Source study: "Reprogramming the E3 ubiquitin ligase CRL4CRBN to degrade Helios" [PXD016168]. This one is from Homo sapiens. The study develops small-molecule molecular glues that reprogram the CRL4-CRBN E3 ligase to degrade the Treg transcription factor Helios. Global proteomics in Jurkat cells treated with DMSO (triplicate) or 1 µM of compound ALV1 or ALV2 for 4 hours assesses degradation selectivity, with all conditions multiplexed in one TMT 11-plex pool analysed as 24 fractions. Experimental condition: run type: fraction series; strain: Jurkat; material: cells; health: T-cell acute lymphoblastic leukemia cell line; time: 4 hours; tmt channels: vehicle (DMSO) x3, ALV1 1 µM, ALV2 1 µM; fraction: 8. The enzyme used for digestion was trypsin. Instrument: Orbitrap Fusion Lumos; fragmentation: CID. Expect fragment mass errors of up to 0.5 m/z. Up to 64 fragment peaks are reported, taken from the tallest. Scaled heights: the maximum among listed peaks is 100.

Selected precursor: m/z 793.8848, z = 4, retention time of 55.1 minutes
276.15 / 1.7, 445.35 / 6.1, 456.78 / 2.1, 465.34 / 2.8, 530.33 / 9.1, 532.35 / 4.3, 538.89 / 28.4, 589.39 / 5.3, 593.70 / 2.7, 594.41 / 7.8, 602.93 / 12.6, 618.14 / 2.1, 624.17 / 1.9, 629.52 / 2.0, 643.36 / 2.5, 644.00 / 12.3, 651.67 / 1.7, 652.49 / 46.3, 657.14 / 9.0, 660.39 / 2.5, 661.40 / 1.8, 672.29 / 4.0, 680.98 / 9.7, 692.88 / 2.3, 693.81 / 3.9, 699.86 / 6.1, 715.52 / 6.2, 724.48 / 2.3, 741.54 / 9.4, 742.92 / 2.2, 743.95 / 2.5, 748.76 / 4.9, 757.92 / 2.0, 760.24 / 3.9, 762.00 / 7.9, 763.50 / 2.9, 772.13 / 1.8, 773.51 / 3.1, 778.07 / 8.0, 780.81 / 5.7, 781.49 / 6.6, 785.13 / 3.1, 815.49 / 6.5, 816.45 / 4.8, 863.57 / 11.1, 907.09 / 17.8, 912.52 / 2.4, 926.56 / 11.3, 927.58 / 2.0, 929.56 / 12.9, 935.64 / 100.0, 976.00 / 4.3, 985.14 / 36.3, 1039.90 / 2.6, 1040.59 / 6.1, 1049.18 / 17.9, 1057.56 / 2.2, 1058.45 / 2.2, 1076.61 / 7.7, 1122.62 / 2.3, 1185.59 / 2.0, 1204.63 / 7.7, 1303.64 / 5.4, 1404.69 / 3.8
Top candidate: [+229.1629]-SGASGPENFQVGSM[+15.9949]PPAQQQITSGQMHR
Confidence in the match: very high
Not ruled out: nothing close
Mods: a TMT 6/10/11-plex tag on the N-terminus and oxidation on M14 | Chemical formula: C129[13C]4H211N40[15N]O45S2 | Error: +2.3 ppm | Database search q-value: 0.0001 | Precursor neutral mass: 3171.510 Da
Peaks accounted for: b3 = 445.35, b4 = 532.35, b9^2 = 538.89, b5 = 589.39, b10^2 = 602.93, b11^2 = 652.49, y18^3 = 657.14, b12^2 = 680.98, y12^2 = 692.88, y6 = 715.52, y13^2 = 741.54, b7 = 815.49, y15^2 = 863.57, y16^2 = 907.09, y17-H2O^2 = 926.56, y8 or b8 = 929.56, y17^2 = 935.64, y18^2 = 985.14, y19^2 = 1049.18, y9 = 1057.56, b9 = 1076.61, y10 = 1185.59, b10 = 1204.63, b11 = 1303.64